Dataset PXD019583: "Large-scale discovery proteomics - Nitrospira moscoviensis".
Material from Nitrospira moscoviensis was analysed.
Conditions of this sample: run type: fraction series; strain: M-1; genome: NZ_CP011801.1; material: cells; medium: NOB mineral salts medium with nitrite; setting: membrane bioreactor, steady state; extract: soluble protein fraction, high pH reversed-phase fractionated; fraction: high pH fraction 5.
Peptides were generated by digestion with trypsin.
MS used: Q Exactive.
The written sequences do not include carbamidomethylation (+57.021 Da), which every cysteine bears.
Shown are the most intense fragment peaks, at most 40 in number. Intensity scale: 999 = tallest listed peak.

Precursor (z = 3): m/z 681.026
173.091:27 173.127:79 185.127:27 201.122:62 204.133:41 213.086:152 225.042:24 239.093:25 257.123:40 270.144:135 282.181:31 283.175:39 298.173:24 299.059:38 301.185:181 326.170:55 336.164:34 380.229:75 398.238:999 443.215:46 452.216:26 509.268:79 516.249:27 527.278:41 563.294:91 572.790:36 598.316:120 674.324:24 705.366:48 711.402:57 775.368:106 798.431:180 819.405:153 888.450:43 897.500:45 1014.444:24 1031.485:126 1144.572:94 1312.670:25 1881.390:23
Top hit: GAQPTHLNPDLVSLAEPPGK (near certain, 99%)
Mods: none; Molecular formula: C90H145N25O29; Monoisotopic mass: 2040.0640 Da; Matched intensity: 83%; Bonds covered: 12 of 19; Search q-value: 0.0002; Protein's organism: Nitrospira moscoviensis
Matched peaks:
204.13 y2
301.19 y3
398.24 y4
527.28 y5
598.32 y6
711.40 y7
798.43 y8
897.50 y9
257.12 b3
705.37 b7
819.41 b8
1031.49 b10
516.25 b10++
1144.57 b11
572.79 b11++
283.18 y3-H2O
380.23 y4-H2O
509.27 y5-H2O
336.16 b4-H2O
1312.67 b13-H2O
173.13 int(SL-CO)
185.13 int(LA)
201.12 int(SL)
213.09 int(PD)
326.17 int(PDL)
563.29 int(PTHLN)